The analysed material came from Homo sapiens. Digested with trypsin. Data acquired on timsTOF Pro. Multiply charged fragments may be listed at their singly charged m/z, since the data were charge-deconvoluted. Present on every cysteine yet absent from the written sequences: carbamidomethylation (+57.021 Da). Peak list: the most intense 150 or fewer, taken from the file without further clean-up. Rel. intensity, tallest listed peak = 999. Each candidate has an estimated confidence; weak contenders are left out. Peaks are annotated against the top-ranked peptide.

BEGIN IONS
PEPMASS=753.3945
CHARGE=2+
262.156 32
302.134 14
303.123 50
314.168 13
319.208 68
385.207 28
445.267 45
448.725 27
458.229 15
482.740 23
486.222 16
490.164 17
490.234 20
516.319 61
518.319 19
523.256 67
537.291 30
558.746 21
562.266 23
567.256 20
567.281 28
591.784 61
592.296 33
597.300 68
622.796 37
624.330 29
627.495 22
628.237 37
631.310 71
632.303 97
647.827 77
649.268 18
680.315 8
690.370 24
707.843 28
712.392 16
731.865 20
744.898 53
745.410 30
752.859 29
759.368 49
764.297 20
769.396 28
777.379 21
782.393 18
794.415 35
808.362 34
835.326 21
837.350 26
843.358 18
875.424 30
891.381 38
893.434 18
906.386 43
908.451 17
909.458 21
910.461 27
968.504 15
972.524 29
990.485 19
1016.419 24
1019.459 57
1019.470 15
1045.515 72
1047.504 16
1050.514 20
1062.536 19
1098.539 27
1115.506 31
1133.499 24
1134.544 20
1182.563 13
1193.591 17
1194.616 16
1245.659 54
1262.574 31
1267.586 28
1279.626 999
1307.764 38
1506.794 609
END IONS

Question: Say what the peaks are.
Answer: 1279.626 is y(11), 1045.515 is y(9), 523.256 is y(9)(2+), 591.784 is y(10)(2+), 516.319 is y(5), 1245.659 is b(11), 744.898 is prec-17(2+), 794.415 is y(7), 1262.574 is y(11)-17, 777.379 is y(7)-17, 990.485 is b(8), 908.451 is y(8), 486.222 is internal-PHHN, 712.392 is b(6), 1182.563 is y(10)

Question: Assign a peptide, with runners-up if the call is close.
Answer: IIPHHNYN(deam)AAINK
Confidence: 95%